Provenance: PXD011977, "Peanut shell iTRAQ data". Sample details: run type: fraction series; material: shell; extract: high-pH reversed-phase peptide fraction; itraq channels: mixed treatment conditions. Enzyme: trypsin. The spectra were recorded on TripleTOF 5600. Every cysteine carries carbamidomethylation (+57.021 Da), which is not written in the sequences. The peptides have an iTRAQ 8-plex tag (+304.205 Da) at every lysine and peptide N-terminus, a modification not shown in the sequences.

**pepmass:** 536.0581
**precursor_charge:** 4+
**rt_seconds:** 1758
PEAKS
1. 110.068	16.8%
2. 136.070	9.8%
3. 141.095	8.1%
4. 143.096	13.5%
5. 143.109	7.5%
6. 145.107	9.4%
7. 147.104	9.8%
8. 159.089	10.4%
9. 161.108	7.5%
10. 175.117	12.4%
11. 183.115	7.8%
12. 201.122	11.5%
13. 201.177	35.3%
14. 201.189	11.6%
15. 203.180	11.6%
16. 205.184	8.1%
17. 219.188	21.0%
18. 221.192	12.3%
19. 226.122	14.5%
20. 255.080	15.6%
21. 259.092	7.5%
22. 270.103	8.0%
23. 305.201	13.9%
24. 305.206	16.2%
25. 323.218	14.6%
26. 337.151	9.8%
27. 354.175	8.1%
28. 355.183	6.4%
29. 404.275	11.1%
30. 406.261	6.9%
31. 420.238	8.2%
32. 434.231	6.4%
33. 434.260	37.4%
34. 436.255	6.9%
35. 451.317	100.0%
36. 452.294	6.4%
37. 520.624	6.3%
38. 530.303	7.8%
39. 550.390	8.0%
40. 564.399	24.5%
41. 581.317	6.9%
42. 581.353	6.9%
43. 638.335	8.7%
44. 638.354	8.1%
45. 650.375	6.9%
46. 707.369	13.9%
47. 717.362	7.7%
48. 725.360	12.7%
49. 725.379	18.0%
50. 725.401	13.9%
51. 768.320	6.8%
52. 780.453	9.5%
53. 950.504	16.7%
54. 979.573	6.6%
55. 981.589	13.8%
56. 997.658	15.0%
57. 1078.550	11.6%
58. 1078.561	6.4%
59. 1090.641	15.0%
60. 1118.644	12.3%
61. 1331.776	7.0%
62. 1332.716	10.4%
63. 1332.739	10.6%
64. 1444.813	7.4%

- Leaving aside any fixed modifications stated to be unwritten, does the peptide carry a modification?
  No, none to report.

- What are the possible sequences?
  EFGSPQQVGETLIK
Match probability: 0.99

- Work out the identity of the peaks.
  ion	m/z
y1	451.317
b1	434.260
y2	564.399
b4	725.379
b6	950.504
b4-H2O	707.369
b7	1078.550
b3	638.354
a1	406.261
b2	581.317